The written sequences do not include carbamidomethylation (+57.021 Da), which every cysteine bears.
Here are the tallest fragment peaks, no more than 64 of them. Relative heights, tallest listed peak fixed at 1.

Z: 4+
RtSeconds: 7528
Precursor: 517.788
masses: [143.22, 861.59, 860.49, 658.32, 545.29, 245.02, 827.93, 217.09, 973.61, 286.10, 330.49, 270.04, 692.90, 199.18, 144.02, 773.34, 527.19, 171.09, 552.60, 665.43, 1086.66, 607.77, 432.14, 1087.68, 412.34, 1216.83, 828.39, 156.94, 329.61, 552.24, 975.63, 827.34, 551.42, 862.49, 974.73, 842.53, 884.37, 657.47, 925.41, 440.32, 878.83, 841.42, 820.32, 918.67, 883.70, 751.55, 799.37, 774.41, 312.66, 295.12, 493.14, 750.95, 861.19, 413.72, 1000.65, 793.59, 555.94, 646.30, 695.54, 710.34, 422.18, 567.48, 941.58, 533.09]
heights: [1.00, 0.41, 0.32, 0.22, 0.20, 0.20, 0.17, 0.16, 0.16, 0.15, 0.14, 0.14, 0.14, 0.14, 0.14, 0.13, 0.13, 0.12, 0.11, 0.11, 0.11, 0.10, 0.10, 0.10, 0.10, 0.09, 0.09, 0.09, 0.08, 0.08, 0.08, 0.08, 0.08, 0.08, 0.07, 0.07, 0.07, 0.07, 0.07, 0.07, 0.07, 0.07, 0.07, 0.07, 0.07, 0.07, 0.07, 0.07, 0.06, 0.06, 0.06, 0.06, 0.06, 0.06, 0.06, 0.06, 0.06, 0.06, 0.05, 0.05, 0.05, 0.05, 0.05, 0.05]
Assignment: GIDEGPDGLKLISDIIREK - 99%
Modifications: none; Molecular formula: C90H154N24O31; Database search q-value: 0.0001; Protein match: Glycerol-3-phosphate dehydrogenase 1-like protein (Gpd1l, Q3ULJ0); Organism: Mus musculus; Precursor neutral mass: 2067.123 Da
Peaks accounted for: 143.22 [a2], 171.09 [b2], 217.09 [y3++], 286.10 [b3], 329.61 [y5++], 432.14 [y3], 545.29 [y4], 552.24 [y15+++ or b6-NH3], 607.77 [y10++], 658.32 [y5], 692.90 [y12++], 773.34 [y6], 774.41 [y6 iso1], 827.93 [y15++], 842.53 [y7-H2O], 860.49 [y7], 973.61 [y8], 974.73 [y8 iso1], 1086.66 [y9]

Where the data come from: Biological source: Mus musculus. The peptides come from proteins digested with trypsin. The fragment scans are low resolution (about ±0.5 m/z).